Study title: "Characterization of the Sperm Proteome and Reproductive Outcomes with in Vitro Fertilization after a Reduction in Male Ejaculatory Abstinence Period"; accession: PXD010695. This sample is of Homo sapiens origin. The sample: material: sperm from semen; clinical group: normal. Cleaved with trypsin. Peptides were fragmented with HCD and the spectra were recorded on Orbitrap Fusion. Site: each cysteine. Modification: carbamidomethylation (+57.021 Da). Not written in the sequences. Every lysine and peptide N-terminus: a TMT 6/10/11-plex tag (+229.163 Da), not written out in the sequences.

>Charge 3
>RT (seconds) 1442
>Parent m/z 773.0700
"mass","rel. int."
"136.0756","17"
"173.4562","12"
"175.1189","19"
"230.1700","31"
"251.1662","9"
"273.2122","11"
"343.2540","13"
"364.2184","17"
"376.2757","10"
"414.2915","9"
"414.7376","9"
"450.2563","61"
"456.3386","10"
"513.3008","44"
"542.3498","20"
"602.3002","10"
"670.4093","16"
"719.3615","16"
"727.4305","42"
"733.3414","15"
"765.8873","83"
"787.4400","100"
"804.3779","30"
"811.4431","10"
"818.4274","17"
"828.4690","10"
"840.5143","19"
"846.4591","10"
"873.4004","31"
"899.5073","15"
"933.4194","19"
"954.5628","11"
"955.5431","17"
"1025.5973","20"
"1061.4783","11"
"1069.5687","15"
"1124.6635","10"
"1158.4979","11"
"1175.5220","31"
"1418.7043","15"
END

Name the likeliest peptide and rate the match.
1. LLSEDPANYADAPTEGIRR: 99%

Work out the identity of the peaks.
136.0756 [Imm-Y], 175.1189 [y1], 230.1700 [intact tag], 251.1662 [y4++], 343.2540 [b1], 414.7376 [y7++], 450.2563 [y8++], 456.3386 [b2], 765.8873 [y14++], 787.4400 [b5], 811.4431 [y7-NH3], 828.4690 [y7], 899.5073 [y8], 1069.5687 [b8], 1418.7043 [b11]

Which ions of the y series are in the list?
y1, y4, y7, y8 and y14.

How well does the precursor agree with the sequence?
Calculated m/z 773.0710 implies an error of -1.3 ppm.